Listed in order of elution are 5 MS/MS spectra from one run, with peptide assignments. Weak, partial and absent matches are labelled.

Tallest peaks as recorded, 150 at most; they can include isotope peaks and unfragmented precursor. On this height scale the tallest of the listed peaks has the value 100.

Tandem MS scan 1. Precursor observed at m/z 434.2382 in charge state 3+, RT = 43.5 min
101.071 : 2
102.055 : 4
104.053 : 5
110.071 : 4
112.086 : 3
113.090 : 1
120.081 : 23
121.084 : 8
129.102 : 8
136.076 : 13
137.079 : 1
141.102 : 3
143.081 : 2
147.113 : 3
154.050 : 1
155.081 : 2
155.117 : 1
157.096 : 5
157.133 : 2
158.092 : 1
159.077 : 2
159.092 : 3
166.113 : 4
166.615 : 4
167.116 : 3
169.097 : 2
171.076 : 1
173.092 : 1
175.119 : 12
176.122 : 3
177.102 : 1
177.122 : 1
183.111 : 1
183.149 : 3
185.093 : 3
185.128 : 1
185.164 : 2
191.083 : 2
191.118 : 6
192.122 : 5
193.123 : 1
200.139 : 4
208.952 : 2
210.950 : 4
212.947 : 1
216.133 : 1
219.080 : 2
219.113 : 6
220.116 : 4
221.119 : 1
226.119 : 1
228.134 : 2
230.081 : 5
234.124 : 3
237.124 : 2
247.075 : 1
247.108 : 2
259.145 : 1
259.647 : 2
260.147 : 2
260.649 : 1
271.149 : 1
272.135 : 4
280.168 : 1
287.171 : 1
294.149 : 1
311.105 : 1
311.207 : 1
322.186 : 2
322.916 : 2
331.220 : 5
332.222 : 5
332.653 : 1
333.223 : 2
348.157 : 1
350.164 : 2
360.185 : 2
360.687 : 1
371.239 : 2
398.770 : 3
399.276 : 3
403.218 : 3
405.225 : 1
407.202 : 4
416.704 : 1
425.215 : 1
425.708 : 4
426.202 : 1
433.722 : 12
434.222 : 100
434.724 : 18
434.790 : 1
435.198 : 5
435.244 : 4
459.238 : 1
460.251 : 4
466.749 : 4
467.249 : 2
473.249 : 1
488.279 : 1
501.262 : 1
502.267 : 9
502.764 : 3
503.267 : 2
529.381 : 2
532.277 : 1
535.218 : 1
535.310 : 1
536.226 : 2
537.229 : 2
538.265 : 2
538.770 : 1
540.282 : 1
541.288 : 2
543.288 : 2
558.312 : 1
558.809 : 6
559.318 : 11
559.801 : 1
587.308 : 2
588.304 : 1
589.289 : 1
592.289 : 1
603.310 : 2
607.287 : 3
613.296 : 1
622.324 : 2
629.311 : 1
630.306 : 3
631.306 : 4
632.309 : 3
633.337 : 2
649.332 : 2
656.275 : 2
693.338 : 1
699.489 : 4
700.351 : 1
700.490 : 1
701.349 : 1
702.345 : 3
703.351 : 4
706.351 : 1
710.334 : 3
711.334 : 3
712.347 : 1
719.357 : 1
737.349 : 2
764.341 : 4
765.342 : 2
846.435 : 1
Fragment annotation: 175.119 = y1 | 331.220 = y2 | 166.113 = y2(2+) | 466.749 = y9(2+) | 502.267 = y10(2+) | 558.809 = y11(2+) | 405.225 = y12(3+) | 185.093 = b2 | 158.092 = y1-NH3 | 280.168 = b3-H2O | 157.096 = a2 | 102.055 = imm E | 112.086 = imm R-NH3 | 176.122 = y1 isotope | 467.249 = y9(2+) isotope
Putative peptide: SPLASSAIEGGRR (moderate, 75%)

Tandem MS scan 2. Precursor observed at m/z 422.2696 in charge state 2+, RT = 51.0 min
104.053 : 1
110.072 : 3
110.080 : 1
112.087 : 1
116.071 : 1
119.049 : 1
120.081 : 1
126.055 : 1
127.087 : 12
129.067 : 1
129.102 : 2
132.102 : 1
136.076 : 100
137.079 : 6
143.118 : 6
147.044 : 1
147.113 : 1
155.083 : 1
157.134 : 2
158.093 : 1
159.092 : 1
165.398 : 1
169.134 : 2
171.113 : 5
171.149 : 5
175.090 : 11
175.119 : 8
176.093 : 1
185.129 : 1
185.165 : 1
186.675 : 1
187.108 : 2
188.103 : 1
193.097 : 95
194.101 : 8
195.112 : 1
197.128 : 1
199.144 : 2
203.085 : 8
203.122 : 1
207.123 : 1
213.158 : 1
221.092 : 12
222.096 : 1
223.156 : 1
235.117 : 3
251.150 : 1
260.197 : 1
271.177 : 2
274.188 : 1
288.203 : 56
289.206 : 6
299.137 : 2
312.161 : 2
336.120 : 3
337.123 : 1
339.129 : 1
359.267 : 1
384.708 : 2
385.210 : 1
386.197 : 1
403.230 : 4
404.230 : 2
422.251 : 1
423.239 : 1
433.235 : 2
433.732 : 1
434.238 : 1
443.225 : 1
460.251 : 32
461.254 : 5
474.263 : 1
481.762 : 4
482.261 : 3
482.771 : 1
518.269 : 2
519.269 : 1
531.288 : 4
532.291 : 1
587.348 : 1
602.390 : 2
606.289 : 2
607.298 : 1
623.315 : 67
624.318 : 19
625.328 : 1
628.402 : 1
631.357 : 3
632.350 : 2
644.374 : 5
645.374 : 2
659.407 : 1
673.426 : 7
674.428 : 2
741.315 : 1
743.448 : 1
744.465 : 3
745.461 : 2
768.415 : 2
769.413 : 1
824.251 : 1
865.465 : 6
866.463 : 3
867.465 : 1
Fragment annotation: 147.113 = y1 | 260.197 = y2 | 359.267 = y3 | 602.390 = y6 | 673.426 = y7 | 744.465 = y8 | 171.113 = b2 | 129.102 = y1-H2O | 143.118 = a2 | 674.428 = y7 isotope
Putative peptide: VAAGSVVLK (moderate, 65%)
Looks chimeric with: VVIAGEVR/2 at m/z 421.76, with 175.119 = y1 | 199.144 = b2 | 274.188 = y2 | 403.230 = y3 | 460.251 = y4 | 531.288 = y5 | 644.374 = y6 | 743.448 = y7

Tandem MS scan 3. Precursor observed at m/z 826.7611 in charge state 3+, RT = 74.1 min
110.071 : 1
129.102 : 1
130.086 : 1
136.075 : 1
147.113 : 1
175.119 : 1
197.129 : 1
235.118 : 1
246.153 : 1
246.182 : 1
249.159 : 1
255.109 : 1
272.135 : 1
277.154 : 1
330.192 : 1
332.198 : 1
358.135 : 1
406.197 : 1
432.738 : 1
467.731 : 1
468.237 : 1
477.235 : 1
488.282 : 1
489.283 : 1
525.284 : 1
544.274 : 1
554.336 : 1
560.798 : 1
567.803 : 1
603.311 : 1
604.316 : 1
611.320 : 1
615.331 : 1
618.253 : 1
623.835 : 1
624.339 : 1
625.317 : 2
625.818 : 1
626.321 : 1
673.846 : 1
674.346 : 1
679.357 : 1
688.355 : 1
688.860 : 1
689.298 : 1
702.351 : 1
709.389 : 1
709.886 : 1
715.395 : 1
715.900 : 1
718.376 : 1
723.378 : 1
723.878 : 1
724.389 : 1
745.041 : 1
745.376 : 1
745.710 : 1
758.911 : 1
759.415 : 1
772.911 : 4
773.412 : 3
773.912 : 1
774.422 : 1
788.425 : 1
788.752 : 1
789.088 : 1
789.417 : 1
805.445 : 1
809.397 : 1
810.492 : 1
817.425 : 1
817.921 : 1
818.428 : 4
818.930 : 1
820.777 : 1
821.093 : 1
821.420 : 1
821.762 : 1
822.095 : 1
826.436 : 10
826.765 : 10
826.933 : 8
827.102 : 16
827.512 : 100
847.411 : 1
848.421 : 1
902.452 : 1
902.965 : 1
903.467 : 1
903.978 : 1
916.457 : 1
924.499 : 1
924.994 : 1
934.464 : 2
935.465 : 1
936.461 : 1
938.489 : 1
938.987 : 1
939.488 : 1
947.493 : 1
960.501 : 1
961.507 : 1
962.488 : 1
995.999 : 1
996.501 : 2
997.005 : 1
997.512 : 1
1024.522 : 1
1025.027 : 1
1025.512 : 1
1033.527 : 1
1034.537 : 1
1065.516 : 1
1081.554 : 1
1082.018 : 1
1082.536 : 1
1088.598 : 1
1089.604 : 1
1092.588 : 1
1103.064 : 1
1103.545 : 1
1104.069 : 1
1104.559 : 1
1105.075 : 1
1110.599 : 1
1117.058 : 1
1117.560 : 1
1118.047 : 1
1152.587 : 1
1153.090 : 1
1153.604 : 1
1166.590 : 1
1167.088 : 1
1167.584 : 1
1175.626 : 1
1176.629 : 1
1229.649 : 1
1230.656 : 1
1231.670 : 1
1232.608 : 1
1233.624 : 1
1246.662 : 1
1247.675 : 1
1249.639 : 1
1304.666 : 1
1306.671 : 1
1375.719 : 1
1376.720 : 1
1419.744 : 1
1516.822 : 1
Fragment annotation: nothing assigned
Putative peptide: none found

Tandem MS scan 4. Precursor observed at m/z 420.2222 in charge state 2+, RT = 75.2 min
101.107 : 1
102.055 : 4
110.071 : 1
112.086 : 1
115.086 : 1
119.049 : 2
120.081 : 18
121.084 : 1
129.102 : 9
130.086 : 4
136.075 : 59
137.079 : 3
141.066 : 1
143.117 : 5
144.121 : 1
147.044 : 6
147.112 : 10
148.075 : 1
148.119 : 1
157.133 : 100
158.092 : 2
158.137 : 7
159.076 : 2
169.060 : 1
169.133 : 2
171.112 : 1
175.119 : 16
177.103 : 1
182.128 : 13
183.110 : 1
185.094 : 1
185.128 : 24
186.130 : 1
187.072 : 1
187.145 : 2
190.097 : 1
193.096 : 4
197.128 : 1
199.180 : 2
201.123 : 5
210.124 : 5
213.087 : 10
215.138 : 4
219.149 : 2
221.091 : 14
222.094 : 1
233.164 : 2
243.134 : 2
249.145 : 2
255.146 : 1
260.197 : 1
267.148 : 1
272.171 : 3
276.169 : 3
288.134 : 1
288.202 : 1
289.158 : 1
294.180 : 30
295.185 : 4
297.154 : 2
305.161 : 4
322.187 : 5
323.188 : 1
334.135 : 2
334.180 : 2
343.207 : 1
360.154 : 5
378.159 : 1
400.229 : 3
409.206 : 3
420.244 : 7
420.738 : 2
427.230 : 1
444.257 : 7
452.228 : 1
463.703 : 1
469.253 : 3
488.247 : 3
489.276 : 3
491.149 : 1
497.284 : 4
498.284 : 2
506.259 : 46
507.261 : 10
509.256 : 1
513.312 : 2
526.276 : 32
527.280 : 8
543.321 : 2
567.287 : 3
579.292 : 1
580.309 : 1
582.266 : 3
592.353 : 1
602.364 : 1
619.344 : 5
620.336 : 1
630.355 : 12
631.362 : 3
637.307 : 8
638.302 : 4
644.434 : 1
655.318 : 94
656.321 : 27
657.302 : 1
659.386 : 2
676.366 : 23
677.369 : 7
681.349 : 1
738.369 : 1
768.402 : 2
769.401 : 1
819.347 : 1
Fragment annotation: nothing assigned
Putative peptide: not identified

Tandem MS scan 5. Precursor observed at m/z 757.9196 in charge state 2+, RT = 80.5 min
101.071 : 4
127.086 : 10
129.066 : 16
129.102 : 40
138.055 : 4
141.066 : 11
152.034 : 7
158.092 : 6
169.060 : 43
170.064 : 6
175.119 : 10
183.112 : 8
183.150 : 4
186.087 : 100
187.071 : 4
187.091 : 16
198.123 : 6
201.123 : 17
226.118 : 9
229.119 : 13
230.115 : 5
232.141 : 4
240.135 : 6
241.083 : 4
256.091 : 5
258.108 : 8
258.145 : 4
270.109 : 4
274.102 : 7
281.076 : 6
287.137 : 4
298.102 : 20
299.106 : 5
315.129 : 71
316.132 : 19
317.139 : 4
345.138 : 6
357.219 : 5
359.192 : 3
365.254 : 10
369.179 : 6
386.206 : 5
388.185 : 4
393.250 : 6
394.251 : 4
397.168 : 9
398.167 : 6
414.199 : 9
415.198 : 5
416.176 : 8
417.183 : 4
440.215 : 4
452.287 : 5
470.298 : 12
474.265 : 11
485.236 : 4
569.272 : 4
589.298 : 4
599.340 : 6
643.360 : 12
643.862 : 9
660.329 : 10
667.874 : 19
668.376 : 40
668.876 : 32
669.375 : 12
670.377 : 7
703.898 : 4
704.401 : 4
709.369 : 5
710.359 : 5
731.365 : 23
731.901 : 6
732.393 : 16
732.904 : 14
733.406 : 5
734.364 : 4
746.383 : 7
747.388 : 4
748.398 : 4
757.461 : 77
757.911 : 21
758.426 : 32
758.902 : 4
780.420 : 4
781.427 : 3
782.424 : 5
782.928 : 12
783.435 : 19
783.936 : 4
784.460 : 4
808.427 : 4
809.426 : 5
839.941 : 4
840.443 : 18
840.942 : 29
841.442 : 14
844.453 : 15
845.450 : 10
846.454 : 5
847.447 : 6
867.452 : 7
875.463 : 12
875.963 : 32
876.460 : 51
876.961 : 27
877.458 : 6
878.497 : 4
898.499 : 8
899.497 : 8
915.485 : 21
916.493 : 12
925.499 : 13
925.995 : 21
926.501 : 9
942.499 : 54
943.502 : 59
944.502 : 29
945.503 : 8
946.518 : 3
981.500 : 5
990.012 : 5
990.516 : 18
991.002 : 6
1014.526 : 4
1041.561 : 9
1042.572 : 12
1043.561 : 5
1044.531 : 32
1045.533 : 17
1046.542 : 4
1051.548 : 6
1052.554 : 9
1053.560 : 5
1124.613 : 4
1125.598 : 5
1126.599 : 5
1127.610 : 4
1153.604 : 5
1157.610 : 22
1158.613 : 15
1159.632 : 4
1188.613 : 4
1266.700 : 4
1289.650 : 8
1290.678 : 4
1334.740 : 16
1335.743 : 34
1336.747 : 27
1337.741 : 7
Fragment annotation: 175.119 = y1 | 474.265 = y4 | 589.298 = y5 | 660.329 = y6 | 731.365 = y7 | 844.453 = y8 | 915.485 = y9 | 1044.531 = y10 | 1157.610 = y11 | 643.360 = y12(2+) | 229.119 = b2 | 357.219 = b3 | 470.298 = b4 | 599.340 = b5 | 158.092 = y1-NH3 | 287.137 = y2-NH3 | 452.287 = b4-H2O | 201.123 = a2 | 643.862 = y12(2+) isotope | 845.450 = y8 isotope | 846.454 = y8 2nd isotope | 916.493 = y9 isotope | 1045.533 = y10 isotope | 1046.542 = y10 2nd isotope | 1158.613 = y11 isotope
Putative peptide: VEKLEALAADLGER isolated at M+1 (strong, 90%)

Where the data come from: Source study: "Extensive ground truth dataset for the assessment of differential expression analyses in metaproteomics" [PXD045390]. Enzyme: trypsin. The peptide ions were fragmented by HCD; the mass spectrometer was Orbitrap Exploris 480.